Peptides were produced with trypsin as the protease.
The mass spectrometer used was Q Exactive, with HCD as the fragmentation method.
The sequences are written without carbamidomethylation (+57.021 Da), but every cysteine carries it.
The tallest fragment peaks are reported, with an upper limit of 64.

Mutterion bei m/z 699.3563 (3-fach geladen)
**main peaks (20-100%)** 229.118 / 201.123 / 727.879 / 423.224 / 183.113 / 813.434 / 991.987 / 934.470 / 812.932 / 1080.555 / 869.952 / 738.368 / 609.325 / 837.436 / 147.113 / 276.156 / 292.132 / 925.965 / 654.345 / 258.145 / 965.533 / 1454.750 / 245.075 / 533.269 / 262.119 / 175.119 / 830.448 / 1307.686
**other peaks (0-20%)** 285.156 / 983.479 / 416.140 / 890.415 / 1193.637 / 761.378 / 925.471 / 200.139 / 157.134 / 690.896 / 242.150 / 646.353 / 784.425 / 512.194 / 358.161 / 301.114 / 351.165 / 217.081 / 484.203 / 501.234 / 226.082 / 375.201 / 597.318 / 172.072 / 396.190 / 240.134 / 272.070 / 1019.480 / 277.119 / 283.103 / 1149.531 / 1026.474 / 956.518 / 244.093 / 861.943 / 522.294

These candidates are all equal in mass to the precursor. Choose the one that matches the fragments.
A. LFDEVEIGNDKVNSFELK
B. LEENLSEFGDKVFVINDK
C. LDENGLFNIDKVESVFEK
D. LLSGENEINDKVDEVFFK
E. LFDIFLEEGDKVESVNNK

C, which is LDENGLFNIDKVESVFEK. The number of matched b and y ions is 4 for A, 3 for B, 22 for C, 2 for D and 3 for E.

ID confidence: 99%
Fragment matches: b2 (229.118) | a2 (201.123) | y12^2+ (727.879) | y3 (423.224) | y14^2+ M+1 (813.434) | y17^2+ (991.987) | y16^2+ (934.470) | y14^2+ (812.932) | y9 (1080.555) | y15^2+ (869.952) | y6 (738.368) | y5 (609.325) | y7 (837.436) | y1 (147.113) | y2 (276.156) | y16-17^2+ (925.965) | y11^2+ (654.345) | y2-18 (258.145) | y8 (965.533) | y12 (1454.750) | internal DE (245.075) | internal FN (262.119) | y11 (1307.686) | internal NGL (285.156) | y17-17^2+ (983.479) | internal DENG (416.140) | y10 (1193.637) | y16-18^2+ (925.471) | y13^2+ (784.425) | b5-17 (512.194) | b3 (358.161) | internal ENG (301.114) | internal ES (217.081) | internal EN-18 (226.082) | internal LFN (375.201) | y10^2+ (597.318) | internal NG (172.072) | internal FE (277.119) | internal ENG-18 (283.103) | internal EN (244.093) | y4 (522.294)